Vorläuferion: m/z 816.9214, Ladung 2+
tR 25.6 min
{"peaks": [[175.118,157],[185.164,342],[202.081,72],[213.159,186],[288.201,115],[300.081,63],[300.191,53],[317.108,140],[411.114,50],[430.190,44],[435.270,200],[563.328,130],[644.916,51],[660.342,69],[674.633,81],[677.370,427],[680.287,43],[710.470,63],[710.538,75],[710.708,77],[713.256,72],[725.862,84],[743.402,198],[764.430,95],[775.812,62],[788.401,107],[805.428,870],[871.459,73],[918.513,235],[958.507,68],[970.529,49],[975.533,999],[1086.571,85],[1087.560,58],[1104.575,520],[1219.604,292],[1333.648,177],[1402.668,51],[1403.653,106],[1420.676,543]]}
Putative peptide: VLSNDEGIQNQFIR (99%)
Mods: none
Elemental formula: C70H113N21O24
Calculated monoisotopic mass: 1631.8267 Da
Precursor mass error: +0.9 ppm
Intensity explained: 83%
Cleavages seen: 12 of 13
Neutral mass: 1631.828 Da
Ions assigned:
175.12 → y1
185.16 → a2
202.08 → SN internal
213.16 → b2
288.20 → y2
300.19 → b3
317.11 → SND internal
430.19 → LSND internal
435.27 → y3
563.33 → y4
660.34 → y5-NH3
677.37 → y5
788.40 → y6-NH3
805.43 → y6
918.51 → y7
958.51 → y8-NH3
975.53 → y8
1086.57 → y9-H2O
1104.58 → y9
1219.60 → y10
1333.65 → y11
1402.67 → y12-H2O
1403.65 → y12-NH3
1420.68 → y12

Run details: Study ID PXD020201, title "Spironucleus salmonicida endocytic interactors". The analysed material came from Spironucleus salmonicida. Sample details: extract: native anti-HA co-immunoprecipitation eluate. The protease here was trypsin. Acquisition instrument: Orbitrap Fusion Lumos.